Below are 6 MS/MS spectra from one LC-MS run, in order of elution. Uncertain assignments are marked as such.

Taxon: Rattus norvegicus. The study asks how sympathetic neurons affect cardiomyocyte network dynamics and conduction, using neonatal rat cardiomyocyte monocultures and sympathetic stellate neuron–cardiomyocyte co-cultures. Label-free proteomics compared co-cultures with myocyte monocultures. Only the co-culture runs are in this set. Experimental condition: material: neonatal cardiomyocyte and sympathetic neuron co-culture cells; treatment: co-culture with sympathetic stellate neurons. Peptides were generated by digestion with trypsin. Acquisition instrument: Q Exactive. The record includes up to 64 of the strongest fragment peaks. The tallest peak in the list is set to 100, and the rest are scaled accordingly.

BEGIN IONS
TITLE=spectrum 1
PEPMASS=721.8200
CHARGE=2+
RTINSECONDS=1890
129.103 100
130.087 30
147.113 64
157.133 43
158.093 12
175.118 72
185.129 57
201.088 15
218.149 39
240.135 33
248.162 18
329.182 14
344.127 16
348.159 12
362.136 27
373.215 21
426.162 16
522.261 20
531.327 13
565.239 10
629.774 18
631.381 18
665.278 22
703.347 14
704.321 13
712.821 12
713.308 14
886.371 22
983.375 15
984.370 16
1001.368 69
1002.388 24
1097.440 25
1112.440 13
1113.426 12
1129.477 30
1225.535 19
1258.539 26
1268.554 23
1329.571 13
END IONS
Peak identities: y1 +K (147.11), y2 +A (218.15), y7 (886.37), y8 +D (1001.37), y9 +K (1129.48), y9++ (565.24), y10 +E (1258.54), y10++ (629.77), y11 +A (1329.57), y11++ (665.28), b2 +LA (185.13), b9 (1097.44), y1-H2O (129.10), y1-NH3 (130.09), y3-NH3 (329.18), y8-H2O (983.38), y8-NH3 (984.37), y9-NH3 (1112.44), a2 (157.13), parent-H2O++ (712.82), parent-NH3++ (713.31), internal AE (201.09)
Putative peptide: LAEKDEEMEQAK, carrying a sodium ion in place of a proton (+21.982 Da) at an undetermined site
Confidence in the match: good, 90%
Measured neutral mass: 1441.625 Da

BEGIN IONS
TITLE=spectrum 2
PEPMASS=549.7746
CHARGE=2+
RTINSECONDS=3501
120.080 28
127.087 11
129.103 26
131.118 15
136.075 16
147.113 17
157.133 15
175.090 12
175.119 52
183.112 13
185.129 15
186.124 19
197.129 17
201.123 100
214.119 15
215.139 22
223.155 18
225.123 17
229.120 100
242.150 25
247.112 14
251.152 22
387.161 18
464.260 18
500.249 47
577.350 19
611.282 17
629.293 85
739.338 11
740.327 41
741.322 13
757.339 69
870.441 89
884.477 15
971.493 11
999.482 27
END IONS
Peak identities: y1 +R (175.12), y3 +N[-17.0265]D (387.16), y4 +L (500.25), y5 +E (629.29), y6 +Q (757.34), y7 +L (870.44), y8 +E (999.48), b2 +VE (229.12), y5-H2O (611.28), y6-H2O (739.34), y6-NH3 (740.33), a2 (201.12), internal LQ (242.15)
Putative peptide: VELQELN[-17.0265]DR
Confidence in the match: fair, 75%
Measured neutral mass: 1097.535 Da

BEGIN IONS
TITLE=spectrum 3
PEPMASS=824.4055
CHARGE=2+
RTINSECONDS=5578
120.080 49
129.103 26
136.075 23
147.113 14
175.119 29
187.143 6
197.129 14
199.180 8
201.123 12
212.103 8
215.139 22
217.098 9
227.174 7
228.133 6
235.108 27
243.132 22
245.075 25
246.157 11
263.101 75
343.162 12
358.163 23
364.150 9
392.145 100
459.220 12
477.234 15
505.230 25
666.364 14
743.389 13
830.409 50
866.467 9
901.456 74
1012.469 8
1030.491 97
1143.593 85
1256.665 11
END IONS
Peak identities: y1 +R (175.12), y2 +A (246.16), y7 (743.39), y8 +S (830.41), y9 +A (901.46), y10 +E (1030.49), y11 +L (1143.59), y12 +I (1256.67), b2 +FD (263.10), b3 +E (392.15), b4 +I (505.23), y10-H2O (1012.47), a2 (235.11), a3 (364.15), a4 (477.23), internal IL-CO (199.18), internal EI-CO (215.14), internal IL (227.17), internal EI (243.13), internal DE (245.08), internal DEI (358.16), immonium F (120.08)
Putative peptide: FDEILEASD[-18.0106]GIMVAR
Confidence in the match: fair, 80%
Measured neutral mass: 1646.796 Da

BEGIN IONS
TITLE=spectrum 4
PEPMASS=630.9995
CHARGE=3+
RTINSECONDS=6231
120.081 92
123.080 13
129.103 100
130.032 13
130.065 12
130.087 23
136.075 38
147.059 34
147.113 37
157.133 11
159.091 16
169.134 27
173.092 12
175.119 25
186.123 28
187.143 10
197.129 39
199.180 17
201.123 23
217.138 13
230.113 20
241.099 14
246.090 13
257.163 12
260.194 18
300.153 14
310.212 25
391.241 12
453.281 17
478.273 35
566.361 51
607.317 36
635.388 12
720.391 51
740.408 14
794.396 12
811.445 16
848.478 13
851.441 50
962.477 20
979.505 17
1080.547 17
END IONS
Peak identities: y1 +K (147.11), y2 +I (260.19), y3 +M (391.24), y4 +S (478.27), y5 +E (607.32), y6 +L (720.39), y7 +M (851.44), y8 +Q (979.51), b3 +AGK (257.16), b5 +PV (453.28), b6 +I (566.36), y1-H2O (129.10), y1-NH3 (130.09), y8-NH3 (962.48), b3-H2O++ (120.08), internal PV-CO (169.13), internal GK (186.12), internal PV (197.13), internal PVI (310.21)
Putative peptide: AGKPVIC[+57.0215]ANQMLESMIK isolated at M+1
Confidence in the match: good, 85%
Calculated monoisotopic mass: 1888.9573 Da
Matched intensity: 64%
Measured neutral mass: 1889.977 Da (M+1 peak)

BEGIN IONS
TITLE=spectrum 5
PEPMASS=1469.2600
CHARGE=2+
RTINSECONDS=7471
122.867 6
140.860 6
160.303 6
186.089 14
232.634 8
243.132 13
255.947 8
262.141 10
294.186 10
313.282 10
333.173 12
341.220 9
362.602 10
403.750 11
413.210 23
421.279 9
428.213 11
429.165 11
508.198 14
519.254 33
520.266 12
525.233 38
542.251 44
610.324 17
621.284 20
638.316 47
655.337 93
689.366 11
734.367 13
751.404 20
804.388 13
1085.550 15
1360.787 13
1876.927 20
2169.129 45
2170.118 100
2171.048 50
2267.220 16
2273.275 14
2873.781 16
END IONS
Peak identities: y2 +DK (262.14), y3 +A (333.17), y4 +W (519.25), y6 +AV (689.37), y7 +D (804.39), y19 (2169.13), b2 +IE (243.13), b4 +NA (428.21), b5 +N (542.25), b6 +L (655.34), b5-NH3 (525.23), b6-NH3 (638.32), b7-NH3 (751.40), internal NA (186.09), internal NLI (341.22), internal NANL (413.21), internal LIPP (421.28), internal PPVPDD (621.28), y19 13C (2170.12)
Putative peptide: IENANLIPPVPDDKFQDLLDAVWADK isolated at M+1
Confidence in the match: fair, 80%
Other possibilities: IENANLIPPVPDDKFQ[+0.9840]DLLDAVWADK - speculative, 10%
The extra dalton could be deamidation or an isotope peak.
Measured neutral mass: 2936.505 Da (M+1 peak)

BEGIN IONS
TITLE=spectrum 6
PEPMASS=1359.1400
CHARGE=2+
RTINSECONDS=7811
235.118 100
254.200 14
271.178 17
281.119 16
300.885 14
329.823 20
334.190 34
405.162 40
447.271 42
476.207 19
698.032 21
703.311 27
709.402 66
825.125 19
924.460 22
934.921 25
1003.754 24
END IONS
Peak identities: y8 (924.46), b5 (476.21)
Putative peptide: GGDVFGDTSFLSNHGGRSGNTHRSPR isolated at M+2
Confidence in the match: tentative, 55%
Measured neutral mass: 2716.265 Da (M+2 peak)